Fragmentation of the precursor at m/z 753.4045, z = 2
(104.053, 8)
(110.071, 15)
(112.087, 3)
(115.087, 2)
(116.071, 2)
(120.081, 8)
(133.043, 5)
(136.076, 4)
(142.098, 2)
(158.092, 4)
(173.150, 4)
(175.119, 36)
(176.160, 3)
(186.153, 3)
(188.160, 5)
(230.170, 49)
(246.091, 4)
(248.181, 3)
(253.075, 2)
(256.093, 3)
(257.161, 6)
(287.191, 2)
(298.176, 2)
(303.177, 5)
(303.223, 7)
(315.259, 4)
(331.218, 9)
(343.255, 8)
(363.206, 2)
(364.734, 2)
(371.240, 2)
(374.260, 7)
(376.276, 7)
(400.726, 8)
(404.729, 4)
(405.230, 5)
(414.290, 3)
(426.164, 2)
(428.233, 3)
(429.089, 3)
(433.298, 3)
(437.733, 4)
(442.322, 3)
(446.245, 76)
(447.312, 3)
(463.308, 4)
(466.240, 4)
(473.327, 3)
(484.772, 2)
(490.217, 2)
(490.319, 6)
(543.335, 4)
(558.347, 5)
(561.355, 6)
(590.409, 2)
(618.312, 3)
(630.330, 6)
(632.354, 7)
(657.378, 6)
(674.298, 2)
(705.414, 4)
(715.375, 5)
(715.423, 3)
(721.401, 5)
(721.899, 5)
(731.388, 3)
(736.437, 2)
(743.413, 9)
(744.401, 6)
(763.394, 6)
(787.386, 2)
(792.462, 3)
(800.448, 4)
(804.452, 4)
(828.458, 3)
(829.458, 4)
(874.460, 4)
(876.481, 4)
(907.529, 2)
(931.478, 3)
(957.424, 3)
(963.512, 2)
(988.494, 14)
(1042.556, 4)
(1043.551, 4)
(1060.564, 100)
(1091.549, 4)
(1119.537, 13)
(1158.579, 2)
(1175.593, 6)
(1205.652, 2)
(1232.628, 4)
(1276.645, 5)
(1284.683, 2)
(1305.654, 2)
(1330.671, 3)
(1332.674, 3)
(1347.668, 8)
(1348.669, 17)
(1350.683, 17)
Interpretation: [+229.1629]-TDPSIMGGMIVR
Chance of being right: 0.99
Chemical formula: C61[13C]4H113N16[15N]O19S2; Precursor error: -0.0 ppm; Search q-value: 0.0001; Neutral mass: 1504.794 Da; Residues the ladder does not order: none
Peaks accounted for: 175.119 (y1) | 632.354 (y6) | 763.394 (y7) | 876.481 (y8) | 963.512 (y9) | 1060.564 (y10) | 1175.593 (y11) | 331.218 (b1) | 446.245 (b2) | 630.330 (b4) | 743.413 (b5) | 874.460 (b6) | 931.478 (b7) | 988.494 (b8) | 1119.537 (b9) | 1232.628 (b10) | 158.092 (y1-NH3) | 257.161 (y2-NH3) | 1042.556 (y10-H2O) | 428.233 (b2-H2O) | 303.223 (a1) | 715.423 (a5) | 1091.549 (a9) | 744.401 (p-H2O++) | 246.091 (int MGG) | 298.176 (int PSI) | 104.053 (imm(M)) | 112.087 (imm(R-NH3)) | 230.170 (tag ion) | 1043.551 (y10-H2O isotope)

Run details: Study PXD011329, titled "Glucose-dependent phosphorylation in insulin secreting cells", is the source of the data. Derived from Rattus norvegicus. Recorded for this sample: strain: INS-1E; material: cell lysate; medium: Krebs-Ringer bicarbonate HEPES buffer; multiplexed conditions: high glucose 16.7 mM and low glucose 2.5 mM at 5, 30 and 60 min. Peptides were generated by digestion with trypsin. MS/MS acquired on LTQ Orbitrap Elite.